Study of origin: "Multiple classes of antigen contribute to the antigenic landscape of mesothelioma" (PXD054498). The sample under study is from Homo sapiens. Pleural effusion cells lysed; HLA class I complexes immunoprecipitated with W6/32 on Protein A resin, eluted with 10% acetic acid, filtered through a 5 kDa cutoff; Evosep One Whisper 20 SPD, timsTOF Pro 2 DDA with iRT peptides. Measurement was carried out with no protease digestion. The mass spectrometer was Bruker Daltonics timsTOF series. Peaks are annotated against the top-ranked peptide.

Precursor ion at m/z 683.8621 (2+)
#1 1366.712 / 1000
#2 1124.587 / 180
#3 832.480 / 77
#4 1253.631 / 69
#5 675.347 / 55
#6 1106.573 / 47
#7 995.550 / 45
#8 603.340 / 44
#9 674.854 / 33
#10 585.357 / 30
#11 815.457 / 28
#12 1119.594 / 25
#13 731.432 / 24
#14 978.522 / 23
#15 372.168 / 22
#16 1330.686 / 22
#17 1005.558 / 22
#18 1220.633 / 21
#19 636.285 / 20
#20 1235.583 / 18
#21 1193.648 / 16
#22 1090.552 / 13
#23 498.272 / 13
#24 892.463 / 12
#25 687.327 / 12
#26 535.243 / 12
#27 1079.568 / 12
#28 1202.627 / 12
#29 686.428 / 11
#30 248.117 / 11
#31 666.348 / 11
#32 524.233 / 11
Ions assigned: 248.12 [y2 +TQ]; 603.34 [y5 +KLN]; 731.43 [y6 +K]; 832.48 [y7 +T]; 995.55 [y8 +Y]; 498.27 [y8++]; 1124.59 [y9 +E]; 1253.63 [y10 +E]; 372.17 [b3 +LEE]; 535.24 [b4 +Y]; 636.29 [b5 +T]; 892.46 [b7 +KK]; 1005.56 [b8 +L]; 1119.59 [b9 +N]; 1220.63 [b10 +T]; 815.46 [y7-NH3]; 978.52 [y8-NH3]; 1106.57 [y9-H2O]; 1235.58 [y10-H2O]; 1202.63 [b10-H2O]; 674.85 [parent-H2O++]; 675.35 [parent-NH3++]; 1366.71 [parent]
Sequence: LEEYTKKLNTQ (prob. 99%)
Modifications: none; Mass error: -3.2 ppm; Share of listed intensity explained: 93%; Bonds covered: 10 of 10; Protein: Apolipoprotein A-I (APOA1, P02647); Residues: 257-267; Taxon: Homo sapiens; Precursor neutral mass: 1365.710 Da